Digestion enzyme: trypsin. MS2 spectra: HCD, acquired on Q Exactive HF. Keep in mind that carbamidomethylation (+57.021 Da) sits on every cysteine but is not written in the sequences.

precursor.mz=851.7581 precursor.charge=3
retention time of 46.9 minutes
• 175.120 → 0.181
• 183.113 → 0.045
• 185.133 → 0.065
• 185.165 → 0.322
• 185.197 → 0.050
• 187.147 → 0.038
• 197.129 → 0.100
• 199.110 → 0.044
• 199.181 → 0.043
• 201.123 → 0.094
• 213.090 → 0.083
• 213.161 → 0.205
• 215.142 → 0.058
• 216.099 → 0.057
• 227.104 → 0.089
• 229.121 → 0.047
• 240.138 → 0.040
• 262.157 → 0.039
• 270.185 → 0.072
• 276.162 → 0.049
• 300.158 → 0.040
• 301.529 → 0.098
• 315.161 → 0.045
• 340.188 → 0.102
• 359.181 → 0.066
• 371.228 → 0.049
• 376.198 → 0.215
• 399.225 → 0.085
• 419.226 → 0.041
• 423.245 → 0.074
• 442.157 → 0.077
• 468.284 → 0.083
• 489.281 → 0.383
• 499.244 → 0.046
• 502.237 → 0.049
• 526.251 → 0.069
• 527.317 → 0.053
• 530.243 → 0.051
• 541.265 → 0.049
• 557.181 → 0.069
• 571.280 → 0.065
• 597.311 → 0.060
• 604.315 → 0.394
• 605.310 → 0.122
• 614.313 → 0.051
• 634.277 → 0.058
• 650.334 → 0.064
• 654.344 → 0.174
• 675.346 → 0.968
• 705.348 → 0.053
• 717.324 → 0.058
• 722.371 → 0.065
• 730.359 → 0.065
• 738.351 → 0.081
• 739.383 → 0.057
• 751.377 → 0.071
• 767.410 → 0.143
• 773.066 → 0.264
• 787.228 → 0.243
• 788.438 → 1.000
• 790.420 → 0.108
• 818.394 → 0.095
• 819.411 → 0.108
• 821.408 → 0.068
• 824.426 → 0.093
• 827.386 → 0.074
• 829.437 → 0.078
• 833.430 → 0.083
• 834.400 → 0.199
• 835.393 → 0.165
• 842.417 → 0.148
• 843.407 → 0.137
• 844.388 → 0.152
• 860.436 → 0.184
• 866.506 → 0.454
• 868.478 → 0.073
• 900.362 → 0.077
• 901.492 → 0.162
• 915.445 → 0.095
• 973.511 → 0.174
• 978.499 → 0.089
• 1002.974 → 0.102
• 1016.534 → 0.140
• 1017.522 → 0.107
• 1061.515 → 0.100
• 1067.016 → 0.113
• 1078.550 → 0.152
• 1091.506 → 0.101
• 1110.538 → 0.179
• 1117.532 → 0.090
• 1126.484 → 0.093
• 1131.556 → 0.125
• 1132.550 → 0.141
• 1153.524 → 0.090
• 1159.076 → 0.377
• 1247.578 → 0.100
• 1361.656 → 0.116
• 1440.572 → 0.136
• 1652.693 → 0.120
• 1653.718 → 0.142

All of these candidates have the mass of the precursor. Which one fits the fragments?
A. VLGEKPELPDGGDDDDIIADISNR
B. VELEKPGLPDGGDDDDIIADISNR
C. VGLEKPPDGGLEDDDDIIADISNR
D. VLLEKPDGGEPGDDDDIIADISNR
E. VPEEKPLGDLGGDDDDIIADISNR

A, i.e. VLGEKPELPDGGDDDDIIADISNR. Matching the b and y ions to the spectrum gives 14 for A, 11 for B, 11 for C, 9 for D and 9 for E.

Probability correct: 99%
Fragment ions: 788.438 = y7 | 675.346 = y6 | 866.506 = b8 | 604.315 = y5 | 489.281 = y4 | 185.165 = a2 | 376.198 = y3 | 213.161 = b2 | 175.120 = y1 | 654.344 = b13(2+) | 844.388 = y16(2+) | 1016.534 = y9 | 1131.556 = y10 | 340.188 = internal PEL | 399.225 = b4 | 468.284 = internal KPEL | 738.351 = y14(2+) | 442.157 = internal PDGGD | 270.185 = b3 | 527.317 = b5 | 300.158 = internal LGE